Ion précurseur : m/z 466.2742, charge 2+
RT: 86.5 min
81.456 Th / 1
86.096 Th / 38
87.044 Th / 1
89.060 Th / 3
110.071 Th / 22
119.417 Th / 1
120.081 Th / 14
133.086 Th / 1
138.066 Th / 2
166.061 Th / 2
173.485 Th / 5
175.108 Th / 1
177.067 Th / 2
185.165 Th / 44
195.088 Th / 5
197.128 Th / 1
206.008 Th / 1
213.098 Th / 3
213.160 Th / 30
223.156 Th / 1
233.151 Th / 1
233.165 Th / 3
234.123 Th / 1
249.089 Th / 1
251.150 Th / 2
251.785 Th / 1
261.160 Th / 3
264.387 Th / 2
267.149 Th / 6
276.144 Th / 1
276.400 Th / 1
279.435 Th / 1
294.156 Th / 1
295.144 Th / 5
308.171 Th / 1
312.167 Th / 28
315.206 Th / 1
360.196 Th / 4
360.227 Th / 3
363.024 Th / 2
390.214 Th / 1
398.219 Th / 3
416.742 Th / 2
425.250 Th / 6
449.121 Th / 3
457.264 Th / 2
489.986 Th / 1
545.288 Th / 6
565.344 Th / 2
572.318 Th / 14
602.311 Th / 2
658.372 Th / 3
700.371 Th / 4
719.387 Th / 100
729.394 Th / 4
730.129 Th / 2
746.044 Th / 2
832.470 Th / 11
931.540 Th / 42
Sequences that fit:
1) VLFFIHGV (0.99)
Molecular formula: C48H70N10O9
Monoisotopic mass: 930.5327 Da
Share of listed intensity explained: 87%
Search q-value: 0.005
Taxon: Homo sapiens
Residues whose order the peaks leave open: G7-V8
Assigned peaks: y6 at 719.387, a2 at 185.165, precursor at 931.540, Imm-L/I at 86.096, b2 at 213.160, y3 at 312.167, Imm-H at 110.071, Imm-F at 120.081, y5 at 572.318, y7 at 832.470, y4 at 425.250, int(FF-CO) at 267.149, int(FFIH) at 545.288, int(HG) at 195.088, int(FF) at 295.144, y6++ at 360.196, int(LF-CO) at 233.165, int(LF) at 261.160, int(FIH) at 398.219, b3 at 360.227, precursor-H2O++ at 457.264, int(IH) at 251.150, y7++ at 416.742, int(IH-CO) at 223.156, y3-H2O at 294.156, int(IHG) at 308.171, y2 at 175.108

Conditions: Sample source (organism): Homo sapiens. Sample details: run type: fraction series; strain: SK-N-MC expressing HLA-A*02:01; material: cells; health: Ewing sarcoma; treatment: untreated; extract: HLA class I peptides (bb7.2 immunoprecipitation); fraction: 9. Undigested sample; no protease applied. Spectra were acquired on Orbitrap Fusion.